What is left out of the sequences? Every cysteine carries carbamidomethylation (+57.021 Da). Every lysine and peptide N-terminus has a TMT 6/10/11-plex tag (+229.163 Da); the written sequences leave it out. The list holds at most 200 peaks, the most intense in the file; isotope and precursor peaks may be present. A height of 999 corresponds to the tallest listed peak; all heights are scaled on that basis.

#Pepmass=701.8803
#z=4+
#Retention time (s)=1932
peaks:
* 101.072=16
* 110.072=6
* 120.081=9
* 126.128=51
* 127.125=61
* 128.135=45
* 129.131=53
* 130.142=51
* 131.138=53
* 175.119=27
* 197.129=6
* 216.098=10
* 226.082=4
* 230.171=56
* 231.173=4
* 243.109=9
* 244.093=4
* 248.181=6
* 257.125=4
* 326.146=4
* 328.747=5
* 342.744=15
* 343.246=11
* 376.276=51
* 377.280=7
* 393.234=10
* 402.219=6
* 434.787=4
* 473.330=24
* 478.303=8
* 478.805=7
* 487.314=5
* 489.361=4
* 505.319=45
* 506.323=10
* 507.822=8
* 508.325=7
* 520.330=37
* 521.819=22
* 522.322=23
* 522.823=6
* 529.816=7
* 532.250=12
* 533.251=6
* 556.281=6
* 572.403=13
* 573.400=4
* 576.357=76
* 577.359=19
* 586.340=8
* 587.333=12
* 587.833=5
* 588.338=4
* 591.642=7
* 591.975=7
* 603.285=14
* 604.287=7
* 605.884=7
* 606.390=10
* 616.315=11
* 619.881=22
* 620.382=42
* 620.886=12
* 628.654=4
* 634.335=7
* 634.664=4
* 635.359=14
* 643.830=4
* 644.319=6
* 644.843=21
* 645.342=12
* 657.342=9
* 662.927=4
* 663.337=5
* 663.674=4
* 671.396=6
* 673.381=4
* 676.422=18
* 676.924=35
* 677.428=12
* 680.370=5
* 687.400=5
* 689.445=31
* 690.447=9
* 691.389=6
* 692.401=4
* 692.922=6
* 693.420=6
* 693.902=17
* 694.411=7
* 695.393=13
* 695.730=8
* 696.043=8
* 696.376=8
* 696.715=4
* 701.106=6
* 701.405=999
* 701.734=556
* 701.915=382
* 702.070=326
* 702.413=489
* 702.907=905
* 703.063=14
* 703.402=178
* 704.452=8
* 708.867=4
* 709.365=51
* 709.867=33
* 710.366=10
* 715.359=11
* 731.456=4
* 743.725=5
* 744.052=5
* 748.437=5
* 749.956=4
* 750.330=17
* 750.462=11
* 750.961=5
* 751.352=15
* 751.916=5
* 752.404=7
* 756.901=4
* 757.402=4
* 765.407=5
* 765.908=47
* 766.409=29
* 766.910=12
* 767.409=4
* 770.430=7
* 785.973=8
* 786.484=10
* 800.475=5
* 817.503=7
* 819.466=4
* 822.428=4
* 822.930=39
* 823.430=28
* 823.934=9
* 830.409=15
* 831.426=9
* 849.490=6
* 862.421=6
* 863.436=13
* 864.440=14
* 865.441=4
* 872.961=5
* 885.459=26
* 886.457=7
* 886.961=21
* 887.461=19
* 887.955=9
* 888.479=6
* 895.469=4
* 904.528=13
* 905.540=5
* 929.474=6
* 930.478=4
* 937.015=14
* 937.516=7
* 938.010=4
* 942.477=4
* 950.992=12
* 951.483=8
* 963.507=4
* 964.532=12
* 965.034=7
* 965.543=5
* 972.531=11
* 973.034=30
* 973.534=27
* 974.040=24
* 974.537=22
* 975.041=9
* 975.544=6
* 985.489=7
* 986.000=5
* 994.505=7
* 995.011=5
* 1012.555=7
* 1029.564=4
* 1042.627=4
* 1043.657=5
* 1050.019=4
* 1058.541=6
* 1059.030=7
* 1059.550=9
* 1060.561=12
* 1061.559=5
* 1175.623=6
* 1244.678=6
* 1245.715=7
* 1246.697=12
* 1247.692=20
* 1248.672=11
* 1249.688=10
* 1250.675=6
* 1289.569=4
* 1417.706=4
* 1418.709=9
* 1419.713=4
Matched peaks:
mz,ion
376.276,y(1)
505.319,y(2)
576.357,y(3)
689.445,y(4)
817.503,y(5)
904.528,y(6)
586.340,b(3)
529.816,b(5)²⁺
587.333,b(6)²⁺
644.843,b(7)²⁺
1417.706,b(8)
709.365,b(8)²⁺
765.908,b(9)²⁺
822.930,b(10)²⁺
886.961,b(11)²⁺
950.992,b(12)²⁺
994.505,b(13)²⁺
1058.541,b(14)²⁺
487.314,y(2)-H2O
800.475,y(5)-NH3
756.901,b(9)-H2O²⁺
942.477,b(12)-NH3²⁺
985.489,b(13)-H2O²⁺
1050.019,b(14)-NH3²⁺
701.405,LDDK internal
101.072,immonium Q
230.171,cleaved tag
126.128,reporter
127.125,reporter
128.135,reporter
129.131,reporter
130.142,reporter
131.138,reporter
231.173,cleaved tag 13C
377.280,y(1) 13C
506.323,y(2) 13C
577.359,y(3) 13C
587.833,b(6)²⁺ 13C
588.338,b(6)²⁺ 13C2
645.342,b(7)²⁺ 13C
690.447,y(4) 13C
709.867,b(8)²⁺ 13C
710.366,b(8)²⁺ 13C2
757.402,b(9)-H2O²⁺ 13C
766.409,b(9)²⁺ 13C
766.910,b(9)²⁺ 13C2
767.409,b(9)²⁺ 13C3
823.430,b(10)²⁺ 13C
823.934,b(10)²⁺ 13C2
887.461,b(11)²⁺ 13C
995.011,b(13)²⁺ 13C
What it could be:
  QLDDKDDEINQQSQLAEK [near certain]
Modifications: only the fixed ones; Mass error: +4.0 ppm; Matched intensity: 33%; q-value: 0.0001; Species: Rattus norvegicus; Precursor neutral mass: 2803.492 Da; Order not fixed by the main ion series: Q1-D3, D4-K5

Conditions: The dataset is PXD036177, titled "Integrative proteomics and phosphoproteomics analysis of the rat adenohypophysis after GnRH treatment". The sample comes from Rattus norvegicus. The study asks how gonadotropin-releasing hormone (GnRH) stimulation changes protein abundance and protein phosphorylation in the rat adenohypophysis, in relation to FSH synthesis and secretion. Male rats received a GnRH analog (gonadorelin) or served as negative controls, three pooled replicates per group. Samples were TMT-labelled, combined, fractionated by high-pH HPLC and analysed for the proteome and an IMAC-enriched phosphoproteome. Experimental condition: material: adenohypophysis; multiplexed conditions: negative control and GnRH (gonadorelin) treated. Peptides were generated by digestion with trypsin. Fragmentation: HCD; instrument: Q Exactive HF.